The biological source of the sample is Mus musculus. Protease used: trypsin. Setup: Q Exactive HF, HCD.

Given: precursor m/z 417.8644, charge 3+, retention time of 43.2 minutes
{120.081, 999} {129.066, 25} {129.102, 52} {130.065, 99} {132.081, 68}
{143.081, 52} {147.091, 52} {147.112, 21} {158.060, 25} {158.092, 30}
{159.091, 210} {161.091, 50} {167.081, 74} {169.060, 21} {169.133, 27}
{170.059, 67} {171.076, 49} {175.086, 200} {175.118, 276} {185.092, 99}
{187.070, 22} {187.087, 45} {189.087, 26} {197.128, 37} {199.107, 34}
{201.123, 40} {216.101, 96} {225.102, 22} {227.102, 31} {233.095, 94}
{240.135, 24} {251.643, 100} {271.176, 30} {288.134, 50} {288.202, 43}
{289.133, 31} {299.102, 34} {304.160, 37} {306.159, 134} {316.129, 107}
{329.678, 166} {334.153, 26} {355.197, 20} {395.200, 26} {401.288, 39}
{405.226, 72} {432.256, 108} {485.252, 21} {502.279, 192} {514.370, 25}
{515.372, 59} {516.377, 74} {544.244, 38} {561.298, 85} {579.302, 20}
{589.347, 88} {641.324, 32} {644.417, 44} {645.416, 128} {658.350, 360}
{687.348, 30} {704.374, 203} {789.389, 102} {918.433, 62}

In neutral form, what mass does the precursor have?
The calculation (m/z − 1.00728) × 3 returns 1250.571 Da.

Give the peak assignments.
175.118 y1; 304.160 y2; 432.256 y3; 561.298 y4; 658.350 y5; 329.678 y5^2; 789.389 y6; 395.200 y6^2; 918.433 y7; 334.153 b2; 158.092 y1-NH3; 641.324 y5-NH3; 544.244 y8-NH3^2; 306.159 a2; 199.107 internal PE-CO; 227.102 internal PE; 288.134 internal WE-CO; 316.129 internal WE; 355.197 internal PEK; 120.081 Imm-F; 159.091 Imm-W

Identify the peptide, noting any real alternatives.
FWEMPEKER
Reliability: very high, 99%

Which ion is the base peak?
The peak at m/z 120.081 belongs to Imm-F, i.e. the immonium ion of phenylalanine.

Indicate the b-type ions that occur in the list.
b2.

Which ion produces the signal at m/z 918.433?
m/z 918.433: y7, the last 7 residues (EMPEKER), charge 1+.

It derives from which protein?
ESF1 homolog (Esf1, Q3V1V3), residues 22 to 30.